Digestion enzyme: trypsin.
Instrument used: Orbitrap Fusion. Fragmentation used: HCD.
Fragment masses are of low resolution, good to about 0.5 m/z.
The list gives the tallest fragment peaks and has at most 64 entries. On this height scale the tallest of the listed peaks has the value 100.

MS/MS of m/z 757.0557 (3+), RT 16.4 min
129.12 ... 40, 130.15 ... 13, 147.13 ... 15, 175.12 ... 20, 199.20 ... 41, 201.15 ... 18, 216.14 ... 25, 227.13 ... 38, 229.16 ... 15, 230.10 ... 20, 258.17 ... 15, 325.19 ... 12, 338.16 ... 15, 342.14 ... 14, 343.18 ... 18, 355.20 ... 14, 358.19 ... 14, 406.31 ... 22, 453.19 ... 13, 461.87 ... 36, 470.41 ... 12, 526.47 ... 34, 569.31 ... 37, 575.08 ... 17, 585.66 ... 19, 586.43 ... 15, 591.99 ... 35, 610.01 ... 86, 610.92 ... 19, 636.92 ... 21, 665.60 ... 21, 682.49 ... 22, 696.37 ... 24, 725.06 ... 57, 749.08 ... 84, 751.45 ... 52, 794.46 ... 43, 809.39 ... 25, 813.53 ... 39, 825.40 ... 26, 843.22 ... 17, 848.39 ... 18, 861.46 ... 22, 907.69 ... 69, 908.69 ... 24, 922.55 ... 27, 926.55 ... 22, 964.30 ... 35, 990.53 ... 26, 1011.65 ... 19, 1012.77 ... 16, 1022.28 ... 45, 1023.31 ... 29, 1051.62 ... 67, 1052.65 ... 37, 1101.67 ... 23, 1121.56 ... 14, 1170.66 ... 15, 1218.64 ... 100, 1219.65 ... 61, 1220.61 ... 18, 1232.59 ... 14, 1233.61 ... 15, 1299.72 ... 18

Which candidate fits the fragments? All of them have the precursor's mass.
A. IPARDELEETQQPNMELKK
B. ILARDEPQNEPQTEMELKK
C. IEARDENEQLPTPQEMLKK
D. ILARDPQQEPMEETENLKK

Pick D, ILARDPQQEPMEETENLKK. For the b and y ions, the match counts are 5 for A, 9 for B, 5 for C and 16 for D.

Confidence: almost certain, 99%
Interpreted peaks:
y1	147.13
y7	861.46
y8	990.53
y9	1121.56
y10	1218.64
y10^2	610.01
y17^2	1022.28
b2	227.13
b5	569.31
b7	794.46
b8	922.55
b8^2	461.87
b9	1051.62
b9^2	526.47
b10^2	575.08
y1-H2O	129.12
y2-NH3	258.17
a2	199.20
p-H2O^3	751.45
b9 iso1	1052.65
y10 iso1	1219.65